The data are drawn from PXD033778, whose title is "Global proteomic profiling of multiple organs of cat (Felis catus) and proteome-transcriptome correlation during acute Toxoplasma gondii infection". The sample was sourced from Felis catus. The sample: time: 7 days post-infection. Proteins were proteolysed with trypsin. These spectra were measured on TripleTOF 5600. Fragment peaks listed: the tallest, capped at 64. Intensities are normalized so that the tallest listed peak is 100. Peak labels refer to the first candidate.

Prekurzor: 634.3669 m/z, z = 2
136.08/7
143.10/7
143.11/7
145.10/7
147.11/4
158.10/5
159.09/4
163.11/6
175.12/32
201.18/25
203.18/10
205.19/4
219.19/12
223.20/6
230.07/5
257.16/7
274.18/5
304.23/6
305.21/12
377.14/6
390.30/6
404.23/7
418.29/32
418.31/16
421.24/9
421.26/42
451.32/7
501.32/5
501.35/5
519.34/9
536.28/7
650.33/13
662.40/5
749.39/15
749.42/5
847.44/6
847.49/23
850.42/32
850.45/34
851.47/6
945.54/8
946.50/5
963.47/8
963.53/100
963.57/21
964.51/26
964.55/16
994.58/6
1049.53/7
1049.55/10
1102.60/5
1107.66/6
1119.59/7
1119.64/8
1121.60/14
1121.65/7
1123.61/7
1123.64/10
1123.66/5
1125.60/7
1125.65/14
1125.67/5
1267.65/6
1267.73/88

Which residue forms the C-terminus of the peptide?
Arginine, R.

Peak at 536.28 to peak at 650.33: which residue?
Spacing 114.05 -> asparagine (N), residue mass 114.04.

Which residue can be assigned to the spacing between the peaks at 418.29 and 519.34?
The step is 101.05; threonine (T) has residue mass 101.05 and matches it.

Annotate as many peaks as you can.
158.10 -> y1-NH3 | 175.12 -> y1 | 257.16 -> y2-NH3 | 377.14 -> internal NDF | 390.30 -> a1 | 404.23 -> y3-NH3 | 418.29 -> b1 | 421.26 -> y3 | 501.32 -> b2-H2O | 519.34 -> b2 | 536.28 -> y4 | 650.33 -> y5 | 749.39 -> y6 | 847.49 -> b5 | 850.45 -> y7 | 1267.73 -> prec

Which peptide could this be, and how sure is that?
* [iTRAQ8plex]-LTVNDFVR, 0.99

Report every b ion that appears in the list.
b1, b2 and b5.

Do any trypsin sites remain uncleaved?
No site was missed.

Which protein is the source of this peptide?
EF-hand domain-containing protein (SLC25A13, A0ABI7WB65), residues 425 to 432; number of other genes with the same peptide: 1.

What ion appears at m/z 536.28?
The ion observed at m/z 536.28 is y4. It represents the last 4 residues (DFVR), charge 1+.